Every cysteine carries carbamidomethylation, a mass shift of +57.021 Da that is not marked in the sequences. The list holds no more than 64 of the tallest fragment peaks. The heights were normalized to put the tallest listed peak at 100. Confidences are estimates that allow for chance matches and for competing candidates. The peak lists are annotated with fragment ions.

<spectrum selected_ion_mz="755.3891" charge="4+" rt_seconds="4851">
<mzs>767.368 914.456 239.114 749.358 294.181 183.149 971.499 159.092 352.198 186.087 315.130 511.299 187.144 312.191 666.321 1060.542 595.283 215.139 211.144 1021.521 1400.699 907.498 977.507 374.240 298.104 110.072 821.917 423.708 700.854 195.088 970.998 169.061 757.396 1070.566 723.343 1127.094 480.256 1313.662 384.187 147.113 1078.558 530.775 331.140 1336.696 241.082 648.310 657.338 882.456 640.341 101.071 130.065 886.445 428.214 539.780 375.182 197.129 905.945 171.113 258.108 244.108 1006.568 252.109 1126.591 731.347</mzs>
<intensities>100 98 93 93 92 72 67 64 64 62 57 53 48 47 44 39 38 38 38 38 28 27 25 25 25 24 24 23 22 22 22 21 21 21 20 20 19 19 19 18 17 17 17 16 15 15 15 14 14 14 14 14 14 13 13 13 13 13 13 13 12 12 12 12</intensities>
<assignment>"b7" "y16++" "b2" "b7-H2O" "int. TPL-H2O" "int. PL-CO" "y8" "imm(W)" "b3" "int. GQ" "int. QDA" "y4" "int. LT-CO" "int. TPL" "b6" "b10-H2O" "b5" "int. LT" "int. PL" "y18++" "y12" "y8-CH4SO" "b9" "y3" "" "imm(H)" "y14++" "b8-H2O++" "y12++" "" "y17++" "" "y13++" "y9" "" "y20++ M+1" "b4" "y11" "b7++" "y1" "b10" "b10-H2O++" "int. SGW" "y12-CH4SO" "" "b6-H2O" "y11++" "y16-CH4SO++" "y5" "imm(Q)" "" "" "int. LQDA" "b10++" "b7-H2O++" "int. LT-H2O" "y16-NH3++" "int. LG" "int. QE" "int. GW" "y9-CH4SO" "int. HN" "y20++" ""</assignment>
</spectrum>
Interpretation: THLQDATPLTLGQEISGWVAM(ox)LEHNLK [99%]
Modifications: oxidation on M21
Precursor error: -0.3 ppm
Explained intensity: 93%
Bonds covered: 19 of 26
Source protein: Fumarate hydratase class II (fumC, Q8X769)
Position in protein: 187-213
Observed mass: 3017.527 Da
Residues the ladder does not order: T1-H2, P8-L9, G12-Q13, G17-W18, A20-L22, N25-L26

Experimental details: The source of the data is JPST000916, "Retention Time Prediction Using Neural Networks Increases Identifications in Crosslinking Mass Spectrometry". The sample was prepared from Escherichia coli. Proteins were cut into peptides with trypsin. Source instrument: Q Exactive.